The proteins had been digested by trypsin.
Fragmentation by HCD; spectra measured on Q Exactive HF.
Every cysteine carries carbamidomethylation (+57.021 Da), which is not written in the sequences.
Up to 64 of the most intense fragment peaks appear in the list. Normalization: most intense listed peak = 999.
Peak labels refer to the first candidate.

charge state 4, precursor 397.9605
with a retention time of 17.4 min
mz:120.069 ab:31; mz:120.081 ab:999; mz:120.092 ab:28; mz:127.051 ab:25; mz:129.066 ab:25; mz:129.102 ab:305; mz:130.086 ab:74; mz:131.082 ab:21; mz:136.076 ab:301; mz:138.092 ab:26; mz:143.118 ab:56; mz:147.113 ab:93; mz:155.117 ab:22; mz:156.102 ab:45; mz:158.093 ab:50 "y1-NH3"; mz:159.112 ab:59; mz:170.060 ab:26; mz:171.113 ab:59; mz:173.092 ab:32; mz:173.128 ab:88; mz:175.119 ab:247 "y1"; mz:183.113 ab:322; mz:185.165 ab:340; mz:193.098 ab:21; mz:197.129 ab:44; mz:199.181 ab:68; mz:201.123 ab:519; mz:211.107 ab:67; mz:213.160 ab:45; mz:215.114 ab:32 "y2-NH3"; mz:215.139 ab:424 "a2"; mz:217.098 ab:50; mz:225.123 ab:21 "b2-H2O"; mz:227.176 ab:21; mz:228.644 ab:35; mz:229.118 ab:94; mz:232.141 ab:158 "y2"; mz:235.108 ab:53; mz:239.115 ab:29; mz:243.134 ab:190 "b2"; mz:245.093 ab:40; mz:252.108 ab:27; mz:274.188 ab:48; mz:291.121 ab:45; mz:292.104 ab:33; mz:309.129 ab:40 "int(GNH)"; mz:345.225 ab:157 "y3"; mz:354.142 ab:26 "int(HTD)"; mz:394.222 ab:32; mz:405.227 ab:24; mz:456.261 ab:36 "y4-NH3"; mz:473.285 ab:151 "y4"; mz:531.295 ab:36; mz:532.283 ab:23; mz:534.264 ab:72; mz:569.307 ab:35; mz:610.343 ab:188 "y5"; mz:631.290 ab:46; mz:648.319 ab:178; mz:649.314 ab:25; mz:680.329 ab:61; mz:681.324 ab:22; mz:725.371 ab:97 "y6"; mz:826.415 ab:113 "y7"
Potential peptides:
- IEVIGNHTDHQLGR: near certain, 99%
Modifications: none
Formula: C67H109N23O22
Theoretical neutral mass: 1587.8118 Da
Precursor mass error: +0.7 ppm
Bond coverage: 8 of 13
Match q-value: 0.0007
Observed mass: 1587.813 Da
Order not shown by the fragments: I1-E2, V3-H7